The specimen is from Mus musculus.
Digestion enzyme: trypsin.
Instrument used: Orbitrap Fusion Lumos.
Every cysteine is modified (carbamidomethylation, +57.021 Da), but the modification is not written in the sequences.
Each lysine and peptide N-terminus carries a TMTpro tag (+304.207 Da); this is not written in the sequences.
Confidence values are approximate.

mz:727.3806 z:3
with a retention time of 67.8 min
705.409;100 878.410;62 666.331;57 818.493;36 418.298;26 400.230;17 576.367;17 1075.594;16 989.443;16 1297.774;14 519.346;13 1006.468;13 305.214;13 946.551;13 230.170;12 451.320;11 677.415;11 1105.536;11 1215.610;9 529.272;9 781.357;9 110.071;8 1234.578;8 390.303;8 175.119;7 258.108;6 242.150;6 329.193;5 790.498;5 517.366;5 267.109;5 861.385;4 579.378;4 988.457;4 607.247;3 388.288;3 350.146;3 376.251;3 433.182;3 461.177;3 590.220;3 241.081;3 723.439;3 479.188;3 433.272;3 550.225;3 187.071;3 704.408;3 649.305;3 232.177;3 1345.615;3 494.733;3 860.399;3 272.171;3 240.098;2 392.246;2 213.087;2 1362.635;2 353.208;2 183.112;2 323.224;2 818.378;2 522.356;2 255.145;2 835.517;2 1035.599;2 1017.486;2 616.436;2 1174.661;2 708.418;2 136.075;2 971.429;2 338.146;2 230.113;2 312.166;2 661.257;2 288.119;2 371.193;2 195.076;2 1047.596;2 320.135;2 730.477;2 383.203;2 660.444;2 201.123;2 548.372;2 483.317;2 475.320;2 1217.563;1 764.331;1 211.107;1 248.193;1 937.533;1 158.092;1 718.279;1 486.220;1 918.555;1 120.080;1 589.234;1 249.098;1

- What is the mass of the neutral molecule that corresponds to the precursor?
  Computed: 2179.120 Da. Method: (m/z − 1.00728) × 3.

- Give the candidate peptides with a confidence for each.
  1) LTGELQEVQPN[Deamidated]HEAGPR (99%)

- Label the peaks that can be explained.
  110.071 (immonium H) | 158.092 (y1-NH3) | 175.119 (y1) | 187.071 (GE internal) | 213.087 (PN[Deamidated] internal) | 230.113 (QE-CO internal) | 240.098 (QE-H2O internal) | 242.150 (LQ internal) | 249.098 (HE-H2O internal) | 255.145 (y2-NH3) | 258.108 (QE internal) | 267.109 (HE internal) | 272.171 (y2) | 288.119 (TGE internal) | 305.214 (intact tag) | 312.166 (y3-NH3) | 320.135 (HEA-H2O internal) | 329.193 (y3) | 338.146 (HEA internal) | 350.146 (PN[Deamidated]H internal) | 371.193 (ELQ internal) | 383.203 (y4-NH3) | 390.303 (a1) | 400.230 (y4) | 418.298 (b1) | 479.188 (PN[Deamidated]HE internal) | 494.733 (y9-H2O++) | 519.346 (b2) | 529.272 (y5) | 548.372 (a3) | 550.225 (PN[Deamidated]HEA internal) | 576.367 (b3) | 607.247 (PN[Deamidated]HEAG internal) | 649.305 (y6-NH3) | 666.331 (y6) | 677.415 (a4) | 705.409 (b4) | 764.331 (y7-NH3) | 781.357 (y7) | 790.498 (a5) | 818.493 (b5) | 860.399 (y8-H2O) | 861.385 (y8-NH3) | 878.410 (y8) | 918.555 (a6) | 946.551 (b6) | 988.457 (y9-H2O) | 989.443 (y9-NH3) | 1006.468 (y9) | 1047.596 (a7) | 1075.594 (b7) | 1105.536 (y10) | 1174.661 (b8) | 1217.563 (y11-NH3) | 1234.578 (y11) | 1345.615 (y12-NH3) | 1362.635 (y12)

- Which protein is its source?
  Golgi integral membrane protein 4 (Golim4, Q8BXA1), residues 248 to 264.